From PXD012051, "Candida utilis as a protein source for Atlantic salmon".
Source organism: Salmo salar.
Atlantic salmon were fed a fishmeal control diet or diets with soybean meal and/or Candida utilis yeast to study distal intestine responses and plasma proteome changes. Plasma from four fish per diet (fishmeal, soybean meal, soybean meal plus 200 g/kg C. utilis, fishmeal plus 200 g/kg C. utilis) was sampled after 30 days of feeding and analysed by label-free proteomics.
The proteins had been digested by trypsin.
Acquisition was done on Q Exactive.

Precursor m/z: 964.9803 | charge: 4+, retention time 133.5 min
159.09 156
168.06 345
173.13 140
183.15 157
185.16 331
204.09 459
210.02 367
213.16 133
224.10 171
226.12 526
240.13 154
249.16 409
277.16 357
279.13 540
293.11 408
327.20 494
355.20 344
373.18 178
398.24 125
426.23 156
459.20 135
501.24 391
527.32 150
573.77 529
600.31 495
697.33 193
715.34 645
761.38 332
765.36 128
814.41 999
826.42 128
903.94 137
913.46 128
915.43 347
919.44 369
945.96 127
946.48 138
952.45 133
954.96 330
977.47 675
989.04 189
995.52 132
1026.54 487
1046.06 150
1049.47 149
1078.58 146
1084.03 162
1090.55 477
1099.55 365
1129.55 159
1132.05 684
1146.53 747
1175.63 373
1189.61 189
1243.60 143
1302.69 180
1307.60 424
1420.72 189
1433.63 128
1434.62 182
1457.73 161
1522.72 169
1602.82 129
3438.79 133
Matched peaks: no ion series assigned
Peptide: no reliable match
Measured neutral mass: 3855.892 Da